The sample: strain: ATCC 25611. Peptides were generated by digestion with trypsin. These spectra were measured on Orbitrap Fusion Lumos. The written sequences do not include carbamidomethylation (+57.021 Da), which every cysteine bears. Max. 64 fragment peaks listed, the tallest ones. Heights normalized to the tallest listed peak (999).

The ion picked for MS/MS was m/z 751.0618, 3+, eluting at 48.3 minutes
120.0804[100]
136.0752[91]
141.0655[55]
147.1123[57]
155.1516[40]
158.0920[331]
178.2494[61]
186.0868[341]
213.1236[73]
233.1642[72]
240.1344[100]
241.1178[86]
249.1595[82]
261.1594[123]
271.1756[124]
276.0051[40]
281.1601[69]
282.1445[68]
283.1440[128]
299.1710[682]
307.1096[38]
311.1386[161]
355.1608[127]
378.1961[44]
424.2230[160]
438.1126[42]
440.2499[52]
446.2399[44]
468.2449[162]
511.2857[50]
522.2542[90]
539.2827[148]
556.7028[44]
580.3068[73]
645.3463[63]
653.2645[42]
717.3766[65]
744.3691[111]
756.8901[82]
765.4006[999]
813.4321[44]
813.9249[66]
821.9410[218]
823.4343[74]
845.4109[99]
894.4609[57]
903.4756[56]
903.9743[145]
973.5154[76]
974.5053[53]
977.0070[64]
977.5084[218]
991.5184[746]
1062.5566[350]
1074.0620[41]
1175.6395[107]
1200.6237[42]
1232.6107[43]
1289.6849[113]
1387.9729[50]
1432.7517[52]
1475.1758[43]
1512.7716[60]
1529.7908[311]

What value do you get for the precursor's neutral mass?
The neutral mass is 2250.164 Da, from (m/z − 1.00728) × 3.

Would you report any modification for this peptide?
Yes, the peptide is modified: methylation on E8.

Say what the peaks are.
- Imm-F, 120.0804
- Imm-Y, 136.0752
- y1, 147.1123
- a2, 158.0920
- b2, 186.0868
- int. PE[Methyl]-CO, 213.1236
- int. LF-CO, 233.1642
- int. APA, 240.1344
- int. PE[Methyl], 241.1178
- int. LF, 261.1594
- a3, 271.1756
- b3-H2O, 281.1601
- b3-NH3, 282.1445
- int. FY-CO, 283.1440
- b3, 299.1710
- int. FY, 311.1386
- int. PE[Methyl]N, 355.1608
- int. LFY, 424.2230
- b4, 446.2399
- int. LPE[Methyl]N, 468.2449
- int. PE[Methyl]NLA, 539.2827
- y5, 580.3068
- y12++, 645.3463
- y14-NH3++, 756.8901
- y14++, 765.4006
- y15-NH3++, 813.4321
- y15++, 821.9410
- y7, 823.4343
- y8, 894.4609
- y16++, 903.4756
- y9-H2O, 973.5154
- y17++, 977.0070
- y9, 991.5184
- y10, 1062.5566
- y11, 1175.6395
- y12, 1289.6849
- y13, 1432.7517
- y14-NH3, 1512.7716
- y14, 1529.7908

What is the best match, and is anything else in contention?
NALFYLPE[Methyl]NLAPAKDNFATK (confidence 90%)

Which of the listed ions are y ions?
y1, y5, y7, y8, y9, y10, y11, y12, y13, y14, y15, y16 and y17.